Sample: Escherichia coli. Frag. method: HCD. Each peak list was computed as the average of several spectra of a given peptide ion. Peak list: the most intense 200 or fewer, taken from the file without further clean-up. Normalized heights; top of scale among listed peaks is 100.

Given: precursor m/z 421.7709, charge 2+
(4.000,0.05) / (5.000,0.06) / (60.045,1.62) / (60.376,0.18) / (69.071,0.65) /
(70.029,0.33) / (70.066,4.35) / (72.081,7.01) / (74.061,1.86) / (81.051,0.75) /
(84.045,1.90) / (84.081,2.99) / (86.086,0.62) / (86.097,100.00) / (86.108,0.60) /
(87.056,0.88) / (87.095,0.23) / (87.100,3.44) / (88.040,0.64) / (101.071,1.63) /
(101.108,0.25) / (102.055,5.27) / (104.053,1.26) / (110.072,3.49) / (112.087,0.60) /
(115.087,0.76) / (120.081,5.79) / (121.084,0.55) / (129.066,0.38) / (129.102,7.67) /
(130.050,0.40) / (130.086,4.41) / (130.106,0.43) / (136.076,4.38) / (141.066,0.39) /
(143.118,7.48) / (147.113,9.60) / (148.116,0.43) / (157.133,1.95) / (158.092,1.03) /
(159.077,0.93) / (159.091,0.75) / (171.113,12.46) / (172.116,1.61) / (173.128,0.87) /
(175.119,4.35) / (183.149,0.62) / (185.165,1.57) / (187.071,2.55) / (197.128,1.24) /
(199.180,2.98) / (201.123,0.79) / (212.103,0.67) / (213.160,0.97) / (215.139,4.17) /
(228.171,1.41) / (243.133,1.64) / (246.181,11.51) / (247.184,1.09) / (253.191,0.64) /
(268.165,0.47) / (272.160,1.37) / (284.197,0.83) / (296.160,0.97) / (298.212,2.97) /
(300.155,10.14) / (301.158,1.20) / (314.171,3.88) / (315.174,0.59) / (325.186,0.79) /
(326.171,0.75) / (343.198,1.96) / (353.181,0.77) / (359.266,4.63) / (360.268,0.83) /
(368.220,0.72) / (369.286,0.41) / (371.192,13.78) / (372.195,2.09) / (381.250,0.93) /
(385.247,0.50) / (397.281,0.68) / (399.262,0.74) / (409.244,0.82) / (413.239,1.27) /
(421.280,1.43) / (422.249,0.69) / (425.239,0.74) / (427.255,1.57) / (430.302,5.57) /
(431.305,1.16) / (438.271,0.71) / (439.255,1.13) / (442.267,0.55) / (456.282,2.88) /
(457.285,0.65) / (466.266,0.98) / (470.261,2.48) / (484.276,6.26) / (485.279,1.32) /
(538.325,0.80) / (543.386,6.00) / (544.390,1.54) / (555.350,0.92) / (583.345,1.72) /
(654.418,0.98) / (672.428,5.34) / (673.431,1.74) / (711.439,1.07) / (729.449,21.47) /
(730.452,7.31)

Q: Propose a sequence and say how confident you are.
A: LGELAIVK [0.99]

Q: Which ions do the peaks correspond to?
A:
- imm. L/I, 86.097
- y7, 729.449
- int. GELA, 371.192
- b2, 171.113
- y2, 246.181
- b3, 300.155
- y1, 147.113
- y1-H2O, 129.102
- a2, 143.118
- y7 iso1, 730.452
- imm. V, 72.081
- b5, 484.276
- y5, 543.386
- y4, 430.302
- y6, 672.428
- imm. E, 102.055
- y3, 359.266
- y1-NH3, 130.086
- int. EL-CO, 215.139
- int. ELA, 314.171
- imm. K-NH3, 84.081
- int. LAI, 298.212
- a5, 456.282
- int. GE, 187.071
- int. GELA iso1, 372.195
- imm. E-H2O, 84.045
- y6 iso1, 673.431
- int. EL, 243.133
- b2 iso1, 172.116
- int. ELAI, 427.255
- int. IV-CO, 185.165
- y5 iso1, 544.390
- y2-H2O, 228.171
- a3, 272.160
- b5 iso1, 485.279
- b4, 413.239
- b3 iso1, 301.158
- y4 iso1, 431.305
- y2 iso1, 247.184
- y7-H2O, 711.439
- b5-H2O, 466.266
- y6-H2O, 654.418
- int. IV, 213.160
- int. ELA-H2O, 296.160
- int. GE-CO, 159.077
- int. AIV, 284.197
- y3 iso1, 360.268
- int. LAIV, 397.281
- a5 iso1, 457.285
- int. ELA iso1, 315.174
- a4, 385.247
- y1-H2O iso1, 130.106
- y1 iso1, 148.116
- imm. K, 101.108

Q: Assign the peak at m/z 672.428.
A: mz=672.428; ion=y6; description=the last 6 residues (ELAIVK), charge 1+

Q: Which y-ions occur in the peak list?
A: y1, y2, y3, y4, y5, y6 and y7.

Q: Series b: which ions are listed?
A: b2, b3, b4 and b5.